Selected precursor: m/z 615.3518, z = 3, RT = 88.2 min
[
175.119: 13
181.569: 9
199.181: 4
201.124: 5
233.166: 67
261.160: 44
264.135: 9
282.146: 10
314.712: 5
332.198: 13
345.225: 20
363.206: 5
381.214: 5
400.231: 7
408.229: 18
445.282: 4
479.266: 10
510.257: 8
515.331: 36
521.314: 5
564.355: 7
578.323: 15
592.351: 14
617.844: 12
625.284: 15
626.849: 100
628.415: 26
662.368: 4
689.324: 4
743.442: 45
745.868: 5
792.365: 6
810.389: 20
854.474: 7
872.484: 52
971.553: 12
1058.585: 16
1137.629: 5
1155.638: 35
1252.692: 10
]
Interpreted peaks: 175.119 (y1 +R), 345.225 (y2 +K(ac)), 515.331 (y3 +K(ac)), 628.415 (y4 +L), 314.712 (y4++), 743.442 (y5 +D), 872.484 (y6 +E), 971.553 (y7 +V), 1058.585 (y8 +S), 1155.638 (y9 +P), 578.323 (y9++), 1252.692 (y10 +P), 626.849 (y10++), 662.368 (y11++ +A), 261.160 (b2 +FL), 408.229 (b3 +F), 521.314 (b4 +I), 592.351 (b5 +A), 854.474 (y6-H2O), 1137.629 (y9-H2O), 617.844 (y10-H2O++), 233.166 (a2), 564.355 (a5), 264.135 (int PPS-H2O), 282.146 (int PPS), 332.198 (int FIA), 381.214 (int PPSV), 445.282 (int LFIA), 510.257 (int PPSVE), 625.284 (int PPSVED)
Peptide call: FLFIAPPSVEDLK(ac)K(ac)R - 0.90
PTMs: acetylation on K13 and acetylation on K14
Precursor error: +5.0 ppm
Matched intensity: 89%
Backbone bonds with an ion: 13 of 14
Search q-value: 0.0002
Protein: Guanylate kinase (GUK1, P15454)
Position in protein: 118-132
Precursor neutral mass: 1843.034 Da
Residues the ladder does not order: F1-L2

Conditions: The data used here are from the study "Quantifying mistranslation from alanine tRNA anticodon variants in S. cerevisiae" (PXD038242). The origin of the sample is Saccharomyces cerevisiae. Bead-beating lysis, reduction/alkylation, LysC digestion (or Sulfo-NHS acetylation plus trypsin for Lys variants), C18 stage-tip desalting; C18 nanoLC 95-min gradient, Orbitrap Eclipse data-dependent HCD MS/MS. Recorded for this sample: material: cells; medium: medium lacking leucine and uracil. Proteolysis was carried out with trypsin. Fragment spectra were generated by HCD and measured on Orbitrap Eclipse.